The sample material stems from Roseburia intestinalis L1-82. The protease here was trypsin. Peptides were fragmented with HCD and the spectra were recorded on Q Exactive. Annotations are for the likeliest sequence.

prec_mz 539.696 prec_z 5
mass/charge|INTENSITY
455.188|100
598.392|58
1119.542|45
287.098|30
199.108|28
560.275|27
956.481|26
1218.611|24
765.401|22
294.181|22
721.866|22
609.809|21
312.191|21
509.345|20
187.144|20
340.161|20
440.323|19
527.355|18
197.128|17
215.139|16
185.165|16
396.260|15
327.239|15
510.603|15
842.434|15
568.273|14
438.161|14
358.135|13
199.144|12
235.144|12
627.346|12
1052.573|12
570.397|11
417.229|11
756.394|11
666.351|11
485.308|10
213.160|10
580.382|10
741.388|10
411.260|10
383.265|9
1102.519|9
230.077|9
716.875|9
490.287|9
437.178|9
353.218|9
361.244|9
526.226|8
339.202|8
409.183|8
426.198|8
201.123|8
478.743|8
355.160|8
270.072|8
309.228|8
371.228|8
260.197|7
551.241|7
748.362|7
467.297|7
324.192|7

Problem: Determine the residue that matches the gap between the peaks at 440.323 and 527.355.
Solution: For a gap of 87.032, the match is serine (S), with residue mass 87.032.

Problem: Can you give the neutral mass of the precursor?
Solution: First m/z − 1.00728, then × 5: 2693.444 Da.

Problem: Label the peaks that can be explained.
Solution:
185.17 internal-VI-CO
187.14 internal-TI-CO
197.13 internal-TI-H2O
199.11 internal-PT
199.14 internal-VV
201.12 internal-IS
213.16 internal-VI
215.14 internal-TI
230.08 internal-ND
260.20 y2+
287.10 internal-GND
294.18 internal-LPT-H2O
309.23 b3-H2O+
312.19 internal-LPT
327.24 b3+
340.16 internal-PAGN
358.14 internal-AGND
361.24 y3+
371.23 internal-VISA
411.26 internal-PTIV
440.32 b4+
455.19 internal-PAGND
478.74 y8++
490.29 y4+
509.35 b5-H2O+
510.60 y13+++
527.36 b5+
560.28 y9++
568.27 internal-PAGNDL
570.40 a6+
580.38 b6-H2O+
598.39 b6+
609.81 y10++
627.35 y5+
666.35 y11++
716.88 y12++
741.39 y6+
756.39 y13-H2O++
765.40 y13++
842.43 y7+
956.48 y8+
1052.57 b11+
1102.52 y9-NH3+
1119.54 y9+
1218.61 y10+

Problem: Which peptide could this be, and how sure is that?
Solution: KVVISAPAGNDLPTIVYNTNHETLK
Reliability: confident, 99%
Next best: none

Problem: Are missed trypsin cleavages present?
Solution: 1, C-terminal to K1.

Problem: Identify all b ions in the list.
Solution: b3, b4, b5, b6 and b11.

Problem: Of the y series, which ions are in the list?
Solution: y2, y3, y4, y5, y6, y7, y8, y9, y10, y11, y12 and y13.